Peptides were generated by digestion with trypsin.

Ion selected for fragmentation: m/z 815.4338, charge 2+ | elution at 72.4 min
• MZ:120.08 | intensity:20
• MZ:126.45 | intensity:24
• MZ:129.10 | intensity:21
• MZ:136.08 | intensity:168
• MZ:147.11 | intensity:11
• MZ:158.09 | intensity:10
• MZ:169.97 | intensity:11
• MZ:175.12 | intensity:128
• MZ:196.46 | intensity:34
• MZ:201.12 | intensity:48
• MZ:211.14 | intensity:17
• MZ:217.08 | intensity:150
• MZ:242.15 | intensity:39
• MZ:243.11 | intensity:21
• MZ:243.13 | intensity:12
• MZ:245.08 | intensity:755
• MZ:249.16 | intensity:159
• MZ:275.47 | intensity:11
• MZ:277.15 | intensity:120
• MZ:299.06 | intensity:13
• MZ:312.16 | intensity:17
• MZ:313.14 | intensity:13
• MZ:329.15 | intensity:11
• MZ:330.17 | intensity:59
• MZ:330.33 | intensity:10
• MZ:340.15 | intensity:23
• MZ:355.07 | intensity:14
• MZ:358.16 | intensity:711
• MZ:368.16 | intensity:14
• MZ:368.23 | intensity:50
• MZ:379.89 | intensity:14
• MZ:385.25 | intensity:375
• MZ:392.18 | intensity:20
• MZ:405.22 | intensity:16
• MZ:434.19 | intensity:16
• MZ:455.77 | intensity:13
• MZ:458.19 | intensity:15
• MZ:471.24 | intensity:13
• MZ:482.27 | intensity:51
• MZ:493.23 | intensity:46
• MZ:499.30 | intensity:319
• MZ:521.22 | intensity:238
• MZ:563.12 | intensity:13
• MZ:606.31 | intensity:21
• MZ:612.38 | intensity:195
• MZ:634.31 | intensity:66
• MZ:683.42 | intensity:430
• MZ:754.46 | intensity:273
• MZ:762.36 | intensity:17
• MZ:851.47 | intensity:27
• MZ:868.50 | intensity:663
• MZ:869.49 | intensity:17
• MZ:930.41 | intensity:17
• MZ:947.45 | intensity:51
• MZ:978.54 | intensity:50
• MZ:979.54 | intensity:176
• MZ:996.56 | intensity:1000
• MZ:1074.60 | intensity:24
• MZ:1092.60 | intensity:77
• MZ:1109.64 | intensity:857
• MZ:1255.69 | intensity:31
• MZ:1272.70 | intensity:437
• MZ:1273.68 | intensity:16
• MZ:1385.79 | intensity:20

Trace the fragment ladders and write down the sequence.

From precursor m/z 815.4338 and charge 2+, the neutral mass comes to 1628.853 Da.

From a start of water plus a proton (19.018), the y ions read from the C-terminal end:
y1 175.12: +156.10 = R
y3 385.25: +210.13 = a mass that would fit L/I + P
y4 499.30: +114.05 = N
y5 612.38: +113.08 = L/I
y6 683.42: +71.04 = A
y7 754.46: +71.04 = A
y8 868.50: +114.04 = N
y9 996.56: +128.06 = Q
y10 1109.64: +113.08 = L/I
y11 1272.70: +163.06 = Y
y12 1385.79: +113.09 = L/I
Mass difference, last y ion to MH+: 244.07 = a mass that would fit D + E, or M(+15.99) + P

Start at 1.007 (a proton) and follow the b series from the N-terminus:
b2 245.08: +244.07 = a mass that would fit D + E, or M(+15.99) + P
b3 358.16: +113.08 = L/I
b4 521.22: +163.06 = Y
b5 634.31: +113.09 = L/I
b6 762.36: +128.05 = Q
b8 947.45: +185.09 = a mass that would fit A + N, or G + Q

Partial sequence: {244.07}LYLQNAALN{210.13}R. Each L may be isoleucine.

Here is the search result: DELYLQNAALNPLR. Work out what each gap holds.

- DE: calculated 244.070, observed 244.07
- PL: calculated 210.137, observed 210.13
Total: 1628.852 Da calculated, 1628.853 Da from the precursor.

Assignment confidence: 0.99
Fragment assignments: [(996.56, "y9"), (1109.64, "y10"), (245.08, "b2"), (358.16, "b3"), (868.50, "y8"), (1272.70, "y11"), (683.42, "y6"), (385.25, "y3"), (499.30, "y4"), (754.46, "y7"), (521.22, "b4"), (612.38, "y5"), (979.54, "y9-NH3"), (136.08, "Imm-Y"), (249.16, "int. LY-CO"), (217.08, "a2"), (175.12, "y1"), (277.15, "int. LY"), (1092.60, "y10-NH3"), (634.31, "b5"), (330.17, "a3"), (947.45, "b8"), (482.27, "y4-NH3"), (368.23, "y3-NH3"), (493.23, "a4"), (242.15, "int. LQ"), (1255.69, "y11-NH3"), (851.47, "y8-NH3"), (340.15, "b3-H2O"), (243.11, "int. QN"), (606.31, "a5"), (1385.79, "y12"), (211.14, "int. PL"), (762.36, "b6"), (930.41, "b8-NH3"), (405.22, "int. YLQ"), (243.13, "int. EL"), (158.09, "y1-NH3")]